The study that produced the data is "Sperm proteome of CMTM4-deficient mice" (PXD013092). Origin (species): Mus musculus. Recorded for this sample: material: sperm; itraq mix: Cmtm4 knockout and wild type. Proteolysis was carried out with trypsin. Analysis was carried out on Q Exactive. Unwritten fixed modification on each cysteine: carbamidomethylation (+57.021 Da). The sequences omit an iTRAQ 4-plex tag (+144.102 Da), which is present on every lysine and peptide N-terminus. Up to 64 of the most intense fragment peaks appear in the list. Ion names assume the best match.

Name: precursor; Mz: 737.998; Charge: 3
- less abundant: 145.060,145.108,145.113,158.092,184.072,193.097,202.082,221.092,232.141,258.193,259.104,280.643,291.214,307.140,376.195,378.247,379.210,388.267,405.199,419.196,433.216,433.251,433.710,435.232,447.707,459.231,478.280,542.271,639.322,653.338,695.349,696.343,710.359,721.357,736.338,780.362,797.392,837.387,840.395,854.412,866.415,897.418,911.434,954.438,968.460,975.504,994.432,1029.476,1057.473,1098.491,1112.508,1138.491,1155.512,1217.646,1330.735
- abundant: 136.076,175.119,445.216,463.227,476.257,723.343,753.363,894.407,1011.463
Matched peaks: 175.119 [y1 +R] | 476.257 [y4 +GSR(+0.98)] | 639.322 [y5 +Y] | 696.343 [y6 +G] | 753.363 [y7 +G] | 840.395 [y8 +S] | 897.418 [y9 +G] | 954.438 [y10 +G] | 1011.463 [y11 +G] | 1098.491 [y12 +S] | 1155.512 [y13 +G] | 232.141 [b1 +S] | 376.195 [b3 +SG] | 463.227 [b4 +S] | 723.343 [b6 +PY] | 780.362 [b7 +G] | 837.387 [b8 +G] | 894.407 [b9 +G] | 1057.473 [b10 +Y] | 158.092 [y1-NH3] | 459.231 [y4-NH3] | 736.338 [y7-NH3] | 994.432 [y11-NH3] | 1138.491 [y13-NH3] | 445.216 [b4-H2O] | 542.271 [b5-H2O] | 435.232 [a4] | 695.349 [a6] | 866.415 [a9] | 1029.476 [a10] | 145.060 [internal SG] | 184.072 [internal GSG-H2O] | 193.097 [internal YG-CO] | 202.082 [internal GSG] | 221.092 [internal YG] | 259.104 [internal GSGG] | 136.076 [immonium Y] | 145.108 [tag ion]
Match: SSGSPYGGGYGSGGGSGGYGSR(+0.98)R
ID confidence: 90%
Modified residues: citrullination on R22
Theoretical neutral mass: 2210.9699 Da
Explained intensity: 76%
Bond coverage: 18 of 22
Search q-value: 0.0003
Observed mass: 2210.972 Da